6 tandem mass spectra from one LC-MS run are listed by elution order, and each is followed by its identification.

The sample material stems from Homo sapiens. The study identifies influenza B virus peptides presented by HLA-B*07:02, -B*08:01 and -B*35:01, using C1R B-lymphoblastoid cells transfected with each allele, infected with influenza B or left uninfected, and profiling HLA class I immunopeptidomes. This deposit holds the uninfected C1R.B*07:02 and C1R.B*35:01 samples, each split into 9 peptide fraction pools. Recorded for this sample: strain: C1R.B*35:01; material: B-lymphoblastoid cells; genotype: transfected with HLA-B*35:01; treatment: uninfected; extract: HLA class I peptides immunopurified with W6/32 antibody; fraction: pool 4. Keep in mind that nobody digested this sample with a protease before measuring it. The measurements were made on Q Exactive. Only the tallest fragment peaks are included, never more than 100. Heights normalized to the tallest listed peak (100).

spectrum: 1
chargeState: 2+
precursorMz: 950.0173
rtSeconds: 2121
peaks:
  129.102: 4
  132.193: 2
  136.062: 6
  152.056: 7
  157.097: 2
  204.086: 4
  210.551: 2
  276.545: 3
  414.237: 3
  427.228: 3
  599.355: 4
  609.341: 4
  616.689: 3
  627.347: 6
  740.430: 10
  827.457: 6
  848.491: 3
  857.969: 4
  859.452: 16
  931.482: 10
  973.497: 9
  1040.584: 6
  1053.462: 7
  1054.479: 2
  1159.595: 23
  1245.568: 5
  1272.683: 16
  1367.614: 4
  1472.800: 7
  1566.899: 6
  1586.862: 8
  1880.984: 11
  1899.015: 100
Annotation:
a2	157.097
int(ISVN)	414.237
b4	427.228
a6	599.355
b6-18	609.341
b6	627.347
b7	740.430
b8	827.457
y16^2+	857.969
y8	859.452
y9	973.497
b10	1040.584
y11	1159.595
y12	1272.683
y14	1472.800
b15	1566.899
precursor	1899.015
Proposed peptide: SPKNTVISVNPSTKLQEG (confident, 99%)

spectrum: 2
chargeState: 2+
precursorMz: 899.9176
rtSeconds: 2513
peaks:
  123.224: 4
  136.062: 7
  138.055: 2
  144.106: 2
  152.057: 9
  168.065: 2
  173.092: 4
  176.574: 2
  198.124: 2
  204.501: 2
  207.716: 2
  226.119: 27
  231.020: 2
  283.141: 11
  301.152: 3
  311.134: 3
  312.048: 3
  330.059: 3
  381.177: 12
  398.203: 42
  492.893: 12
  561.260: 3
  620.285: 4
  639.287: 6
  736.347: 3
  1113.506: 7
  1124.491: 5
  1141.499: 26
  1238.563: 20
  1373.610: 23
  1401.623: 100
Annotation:
y2	173.092
int(PQ-28)	198.124
int(PQ)	226.119
y3-18	283.141
y3	301.152
y4-17	381.177
y4	398.203
y5	561.260
b6	639.287
b7	736.347
b12	1238.563
b13	1401.623
Proposed peptide: YPHGPSPYPQGGYPQGP (probable, 90%)

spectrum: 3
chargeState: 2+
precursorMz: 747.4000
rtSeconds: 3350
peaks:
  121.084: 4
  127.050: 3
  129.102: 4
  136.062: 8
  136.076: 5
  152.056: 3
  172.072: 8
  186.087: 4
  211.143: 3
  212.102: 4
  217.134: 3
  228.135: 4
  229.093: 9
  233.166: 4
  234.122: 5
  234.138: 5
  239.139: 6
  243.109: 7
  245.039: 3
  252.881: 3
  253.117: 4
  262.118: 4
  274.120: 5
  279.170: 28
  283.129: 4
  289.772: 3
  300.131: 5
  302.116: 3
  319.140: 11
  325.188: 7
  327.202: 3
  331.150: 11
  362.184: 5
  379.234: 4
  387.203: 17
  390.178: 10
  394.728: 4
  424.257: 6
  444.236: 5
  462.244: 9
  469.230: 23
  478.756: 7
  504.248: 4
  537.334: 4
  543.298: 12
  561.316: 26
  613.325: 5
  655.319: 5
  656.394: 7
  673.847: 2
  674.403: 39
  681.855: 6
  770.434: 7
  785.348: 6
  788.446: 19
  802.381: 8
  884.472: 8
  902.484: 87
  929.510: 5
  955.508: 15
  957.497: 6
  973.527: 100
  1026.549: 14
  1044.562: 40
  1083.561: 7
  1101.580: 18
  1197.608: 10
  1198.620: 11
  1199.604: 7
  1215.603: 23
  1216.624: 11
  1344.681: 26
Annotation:
int(GN)	172.072
int(NA)	186.087
int(PN)	212.102
int(NI)	228.135
int(NN)	229.093
int(NF-28)	234.122
int(AGN)	243.109
int(NF)	262.118
y2	279.170
int(NNA)	300.131
int(GNF)	319.140
int(PNI)	325.188
int(NIV)	327.202
b3-18	331.150
int(AGNF)	390.178
b7^2+	394.728
int(PNIV)	424.257
b4-18	444.236
b4	462.244
b9-17^2+	478.756
y5-17	504.248
b5-18	543.298
b5	561.316
b6-18	656.394
b6	674.403
b13^2+	681.855
b7-18	770.434
b7	788.446
b8-18	884.472
b8	902.484
b9-18	955.508
b9	973.527
b10-18	1026.549
b10	1044.562
b11-18	1083.561
b11	1101.580
b12-18	1197.608
b12-17	1198.620
b12	1215.603
b13-18	1344.681
Proposed peptide: HPNIVINNAAGNFI (confident, 99%)

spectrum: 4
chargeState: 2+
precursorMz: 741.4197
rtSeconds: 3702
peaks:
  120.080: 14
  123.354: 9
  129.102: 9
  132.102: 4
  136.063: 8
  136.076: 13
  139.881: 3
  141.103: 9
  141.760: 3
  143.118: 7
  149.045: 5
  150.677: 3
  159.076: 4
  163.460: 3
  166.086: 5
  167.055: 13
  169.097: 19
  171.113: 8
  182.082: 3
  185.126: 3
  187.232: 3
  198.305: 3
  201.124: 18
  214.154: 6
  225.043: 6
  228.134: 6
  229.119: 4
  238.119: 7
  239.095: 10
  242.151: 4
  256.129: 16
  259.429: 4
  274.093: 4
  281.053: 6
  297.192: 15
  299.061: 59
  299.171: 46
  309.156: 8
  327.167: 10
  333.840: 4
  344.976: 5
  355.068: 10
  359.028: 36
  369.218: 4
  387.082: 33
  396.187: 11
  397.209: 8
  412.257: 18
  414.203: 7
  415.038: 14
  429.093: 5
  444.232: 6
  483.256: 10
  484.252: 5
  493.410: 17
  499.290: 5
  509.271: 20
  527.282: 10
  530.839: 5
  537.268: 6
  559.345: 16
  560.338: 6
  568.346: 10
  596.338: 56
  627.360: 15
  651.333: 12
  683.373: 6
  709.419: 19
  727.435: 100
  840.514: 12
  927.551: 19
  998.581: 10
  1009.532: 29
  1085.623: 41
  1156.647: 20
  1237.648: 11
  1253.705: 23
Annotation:
y1	132.102
a2	201.124
b2	229.119
int(PAS-18)	238.119
int(PAS)	256.129
int(PAK)	297.192
int(PASA)	327.167
b4	397.209
y8-17^2+	412.257
int(PAKAD)	483.256
int(PASASL)	527.282
b6-18	537.268
y5	559.345
int(PAKADL)	596.338
y13^2+	627.360
y7-18	709.419
y7	727.435
y8	840.514
y9	927.551
y10	998.581
y11	1085.623
y12	1156.647
b13	1237.648
y13	1253.705
Proposed peptide: DLPASASLPAKADLL (confident, 99%)

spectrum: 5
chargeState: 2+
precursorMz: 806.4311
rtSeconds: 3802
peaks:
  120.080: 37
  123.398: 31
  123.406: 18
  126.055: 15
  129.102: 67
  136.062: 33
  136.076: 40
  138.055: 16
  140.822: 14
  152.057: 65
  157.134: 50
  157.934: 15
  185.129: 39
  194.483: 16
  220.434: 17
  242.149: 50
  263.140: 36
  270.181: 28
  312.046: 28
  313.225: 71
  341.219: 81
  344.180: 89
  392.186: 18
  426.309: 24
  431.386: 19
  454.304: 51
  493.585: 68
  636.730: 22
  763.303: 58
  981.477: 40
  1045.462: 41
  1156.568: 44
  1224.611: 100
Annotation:
immonium F	120.080
immonium Y	136.076
a2	157.134
b2	185.129
b3	242.149
y2	263.140
int(IGV)	270.181
a4	313.225
b4	341.219
a5	426.309
b5	454.304
y8	1045.462
Proposed peptide: AIGVLIYM(+15.99)DQTKFP (probable, 90%)

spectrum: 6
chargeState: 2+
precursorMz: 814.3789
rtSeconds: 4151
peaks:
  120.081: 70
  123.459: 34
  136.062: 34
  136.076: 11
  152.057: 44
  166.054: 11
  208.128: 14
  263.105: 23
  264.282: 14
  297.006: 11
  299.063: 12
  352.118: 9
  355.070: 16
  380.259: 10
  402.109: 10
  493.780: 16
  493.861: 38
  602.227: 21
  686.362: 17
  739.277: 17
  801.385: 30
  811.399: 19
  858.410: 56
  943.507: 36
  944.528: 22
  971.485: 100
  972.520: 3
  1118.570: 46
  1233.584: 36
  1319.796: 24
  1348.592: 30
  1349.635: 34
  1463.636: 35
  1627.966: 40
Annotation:
immonium F	120.081
y2-17	263.105
b6	686.362
b7	801.385
b8	858.410
b9	971.485
b10	1118.570
b11	1233.584
b12	1348.592
Proposed peptide: LPFRGDDGIFDDNF (confident, 99%)